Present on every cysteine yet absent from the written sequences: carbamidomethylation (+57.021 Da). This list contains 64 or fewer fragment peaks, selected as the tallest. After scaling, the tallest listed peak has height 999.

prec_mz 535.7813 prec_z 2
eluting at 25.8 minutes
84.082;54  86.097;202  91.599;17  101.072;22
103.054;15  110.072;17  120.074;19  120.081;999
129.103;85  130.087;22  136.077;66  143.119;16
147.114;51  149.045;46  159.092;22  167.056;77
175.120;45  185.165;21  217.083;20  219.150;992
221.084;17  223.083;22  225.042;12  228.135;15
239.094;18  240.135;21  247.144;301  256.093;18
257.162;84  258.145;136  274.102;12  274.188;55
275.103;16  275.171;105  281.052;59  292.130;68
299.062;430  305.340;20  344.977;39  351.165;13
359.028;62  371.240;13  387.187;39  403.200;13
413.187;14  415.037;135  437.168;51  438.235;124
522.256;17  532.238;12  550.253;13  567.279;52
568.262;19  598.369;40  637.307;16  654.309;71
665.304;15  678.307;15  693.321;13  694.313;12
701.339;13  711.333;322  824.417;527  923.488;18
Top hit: FVLGSEYQK
Reliability: 99%
Alternative assignments: n/a
Precursor error: +3.4 ppm; Matched intensity: 76%; Backbone bonds with an ion: 8 of 8; Measured neutral mass: 1069.548 Da; Stretches of unproven order: none
Marked peaks:
- y1, 147.114
- y2, 275.171
- y3, 438.235
- y4, 567.279
- y5, 654.309
- y6, 711.333
- y7, 824.417
- y8, 923.488
- b2, 247.144
- y1-H2O, 129.103
- y1-NH3, 130.087
- y2-H2O, 257.162
- y2-NH3, 258.145
- y4-NH3, 550.253
- y6-H2O, 693.321
- a2, 219.150
- internal SE, 217.083
- internal GSE-H2O, 256.093
- internal GSE, 274.102
- internal YQ, 292.130
- internal LGSE, 387.187
- internal GSEY, 437.168
- immonium K-NH3, 84.082
- immonium L/I, 86.097
- immonium Q, 101.072
- immonium F, 120.081
- immonium Y, 136.077

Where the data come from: The sample was sourced from Verticillium dahliae JR2. Sample details: strain: JR2; material: vegetative mycelium; medium: potato dextrose medium; time: 72 h growth; extract: GFP-Trap affinity pull-down eluate. enzyme=trypsin. These are HCD spectra acquired on Q Exactive HF.